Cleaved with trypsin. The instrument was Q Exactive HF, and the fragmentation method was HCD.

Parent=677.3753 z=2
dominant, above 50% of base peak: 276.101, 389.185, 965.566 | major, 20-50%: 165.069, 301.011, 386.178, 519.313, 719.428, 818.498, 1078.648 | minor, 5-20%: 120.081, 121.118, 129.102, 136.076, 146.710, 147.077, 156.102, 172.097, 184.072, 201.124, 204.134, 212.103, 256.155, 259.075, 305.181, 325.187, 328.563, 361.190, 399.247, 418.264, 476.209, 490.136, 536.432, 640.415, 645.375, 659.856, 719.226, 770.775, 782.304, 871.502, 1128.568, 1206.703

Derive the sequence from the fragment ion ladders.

The 2+ precursor at m/z 677.3753 corresponds to a neutral mass of 1352.736 Da.

The y ladder begins at 19.018 (water plus a proton) and is read from the C-terminus:
y2 204.134: +185.116 = a gap, perhaps G + K
y3 305.181: +101.047 = T
y4 418.264: +113.083 = L/I
y5 519.313: +101.049 = T
y? 719.428: +200.115 = a gap, perhaps L/I + S, or T + V
y? 818.498: +99.070 = V
y? 965.566: +147.068 = F
y? 1078.648: +113.082 = L/I
y? 1206.703: +128.055 = Q
Beyond the last y ion, up to the whole peptide (MH+): 147.04 = M(+15.99)

Beginning at a proton (1.007), read the b ions from the N-terminus:
b2 276.101: +275.094 = a gap, perhaps M(+15.99) + Q
b3 389.185: +113.084 = L/I

Together the steps give M(+15.99)QLFV<200.115>TLT<185.116>, with each open stretch written as its mass. L = Leu or Ile.

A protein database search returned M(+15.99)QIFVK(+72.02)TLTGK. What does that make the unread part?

K(+72.02) weighs 200.116, for the gap of 200.115.
GK weighs 185.116, for the gap of 185.116.
Its calculated mass is 1352.737 Da, and the precursor gives 1352.736.

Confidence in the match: 90%
Marked peaks: imm(F) = 120.081, y1-H2O = 129.102, y2 = 204.134, b2-CH4SO = 212.103, b2-NH3 = 259.075, b2 = 276.101, y3 = 305.181, b3-CH4SO = 325.187, a3 = 361.190, b3 = 389.185, y4 = 418.264, y5 = 519.313, prec-CH4SO++ = 645.375, y6 = 719.428, y7 = 818.498, y8 = 965.566, y9 = 1078.648, y10 = 1206.703